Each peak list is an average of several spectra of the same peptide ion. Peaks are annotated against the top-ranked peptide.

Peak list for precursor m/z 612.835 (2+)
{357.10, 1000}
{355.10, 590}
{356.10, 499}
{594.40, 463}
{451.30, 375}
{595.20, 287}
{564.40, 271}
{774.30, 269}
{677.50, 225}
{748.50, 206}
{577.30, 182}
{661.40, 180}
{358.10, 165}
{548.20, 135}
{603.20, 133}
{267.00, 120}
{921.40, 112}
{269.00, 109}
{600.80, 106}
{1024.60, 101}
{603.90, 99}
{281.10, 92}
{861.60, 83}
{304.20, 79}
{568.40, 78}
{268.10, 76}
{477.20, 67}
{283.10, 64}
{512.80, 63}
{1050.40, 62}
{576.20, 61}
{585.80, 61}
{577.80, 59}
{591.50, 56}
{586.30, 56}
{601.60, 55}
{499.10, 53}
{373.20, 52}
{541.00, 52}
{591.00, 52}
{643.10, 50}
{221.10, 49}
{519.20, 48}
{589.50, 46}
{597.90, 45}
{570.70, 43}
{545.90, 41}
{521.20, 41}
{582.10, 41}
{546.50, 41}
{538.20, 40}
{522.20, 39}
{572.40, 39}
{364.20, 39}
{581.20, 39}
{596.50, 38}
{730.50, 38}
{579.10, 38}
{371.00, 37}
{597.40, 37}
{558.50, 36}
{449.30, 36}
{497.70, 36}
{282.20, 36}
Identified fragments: 304.20 -> y2 | 364.20 -> b3 | 449.30 -> a4 | 451.30 -> y3 | 477.20 -> b4 | 512.80 -> y8++ | 548.20 -> b5 | 564.40 -> y4 | 577.30 -> y9++ | 603.90 -> p-H2O++ | 661.40 -> b6 | 677.50 -> y5 | 730.50 -> y6-H2O | 748.50 -> y6 | 861.60 -> y7 | 921.40 -> b8 | 1024.60 -> y8
Interpretation: AEYLALIFER
Conf.: near certain, 99%
Elemental formula: C58H89N13O16
Monoisotopic mass: 1223.6550 Da
Share of listed intensity explained: 29%
From protein: Sulfhydryl oxidase 1 (Qsox1, Q6IUU3)
Residues: 188-197
Species: Rattus norvegicus

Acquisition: The sample comes from Rattus norvegicus. Fragmentation method: CID. MS2 resolution: low (0.5 m/z tolerance).